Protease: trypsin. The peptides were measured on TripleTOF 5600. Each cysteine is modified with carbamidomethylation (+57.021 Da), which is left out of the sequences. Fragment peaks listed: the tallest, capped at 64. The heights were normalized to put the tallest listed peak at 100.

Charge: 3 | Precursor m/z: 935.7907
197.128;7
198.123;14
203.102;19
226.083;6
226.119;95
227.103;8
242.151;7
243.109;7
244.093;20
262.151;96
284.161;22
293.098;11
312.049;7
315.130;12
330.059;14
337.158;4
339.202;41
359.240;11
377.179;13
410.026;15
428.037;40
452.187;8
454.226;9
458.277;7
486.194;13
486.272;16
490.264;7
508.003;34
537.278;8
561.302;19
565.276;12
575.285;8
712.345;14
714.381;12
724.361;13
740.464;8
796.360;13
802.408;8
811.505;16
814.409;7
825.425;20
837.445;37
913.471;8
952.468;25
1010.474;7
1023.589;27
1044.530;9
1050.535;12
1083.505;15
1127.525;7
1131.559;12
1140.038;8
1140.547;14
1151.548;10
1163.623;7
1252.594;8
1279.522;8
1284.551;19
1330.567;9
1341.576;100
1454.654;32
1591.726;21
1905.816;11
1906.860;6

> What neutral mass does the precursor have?
2804.350 Da; that is (m/z − 1.00728) times 3.

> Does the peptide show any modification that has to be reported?
Negative.

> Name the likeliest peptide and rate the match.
{"TTVPQIFIDAQHIGGCDDLYALDSR": 0.99}

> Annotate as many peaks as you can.
y12 = 1341.576; y2 = 262.151; internal PQ = 226.119; internal PQI = 339.202; y7 = 837.445; y13 = 1454.654; y8 = 952.468; b3-H2O = 284.161; y14 = 1591.726; b2 = 203.102; y5 = 561.302; y11 = 1284.551; internal PQIF = 486.272; y19^2 = 1083.505; internal PQ-CO = 198.123; y20^2 13C = 1140.547; y3 = 377.179; y14^2 = 796.360; y6 = 724.361; internal DAQ = 315.130; internal PQIFID = 714.381; y17 = 1905.816; y22^2 = 1252.594; y20^2 = 1140.038; internal DAQH = 452.187; internal QI = 242.151; y4 = 490.264; internal VP = 197.128

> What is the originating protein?
Protein-export protein SecB (secB, A0A5C2LHQ7), residues 51 to 75 (shared; other genes: 1).

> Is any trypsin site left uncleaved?
No missed sites.

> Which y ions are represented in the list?
y2, y3, y4, y5, y6, y7, y8, y11, y12, y13, y14, y17, y19, y20 and y22.